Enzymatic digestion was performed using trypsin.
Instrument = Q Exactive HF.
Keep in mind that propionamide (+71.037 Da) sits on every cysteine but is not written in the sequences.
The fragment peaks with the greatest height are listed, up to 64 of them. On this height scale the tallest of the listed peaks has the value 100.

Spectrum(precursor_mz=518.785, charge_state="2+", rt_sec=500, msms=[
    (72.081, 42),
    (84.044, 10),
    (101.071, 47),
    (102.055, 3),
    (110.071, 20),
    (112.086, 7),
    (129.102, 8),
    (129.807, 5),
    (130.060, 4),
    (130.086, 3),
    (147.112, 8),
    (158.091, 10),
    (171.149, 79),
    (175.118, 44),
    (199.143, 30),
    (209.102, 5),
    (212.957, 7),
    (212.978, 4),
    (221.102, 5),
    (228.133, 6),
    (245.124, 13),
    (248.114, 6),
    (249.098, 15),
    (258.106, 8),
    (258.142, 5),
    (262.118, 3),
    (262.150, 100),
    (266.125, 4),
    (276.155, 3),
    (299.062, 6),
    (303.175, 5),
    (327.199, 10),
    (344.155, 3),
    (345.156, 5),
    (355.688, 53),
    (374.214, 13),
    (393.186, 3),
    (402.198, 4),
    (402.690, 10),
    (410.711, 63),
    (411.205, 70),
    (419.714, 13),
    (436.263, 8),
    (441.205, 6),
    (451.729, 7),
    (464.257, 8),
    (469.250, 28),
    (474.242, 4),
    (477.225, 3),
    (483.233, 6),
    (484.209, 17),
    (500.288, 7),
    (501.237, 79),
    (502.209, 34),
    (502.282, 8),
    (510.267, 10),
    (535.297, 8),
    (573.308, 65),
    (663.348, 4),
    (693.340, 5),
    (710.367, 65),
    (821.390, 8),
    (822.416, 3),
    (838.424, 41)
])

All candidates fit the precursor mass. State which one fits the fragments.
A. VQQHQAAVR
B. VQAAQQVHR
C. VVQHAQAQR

Option: C; peptide: VVQHAQAQR. Counting the matched b and y ions gives 3 for A, 3 for B and 14 for C.

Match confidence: 0.99
Interpreted peaks: {"immonium V": 72.08, "immonium Q-NH3": 84.04, "immonium Q": 101.07, "immonium H": 110.07, "immonium R-NH3": 112.09, "y1-NH3+": 158.09, "a2+": 171.15, "y1+": 175.12, "b2+": 199.14, "internal HA": 209.10, "internal VQ": 228.13, "internal QH": 266.13, "y2+": 303.18, "b3+": 327.20, "y6++": 355.69, "y3+": 374.21, "y7-NH3++": 411.21, "y7++": 419.71, "a4+": 436.26, "b4+": 464.26, "y8++": 469.25, "precursor-NH3++": 510.27, "b5+": 535.30, "y5+": 573.31, "b6+": 663.35, "y6-NH3+": 693.34, "y6+": 710.37, "y7-NH3+": 821.39, "y7+": 838.42}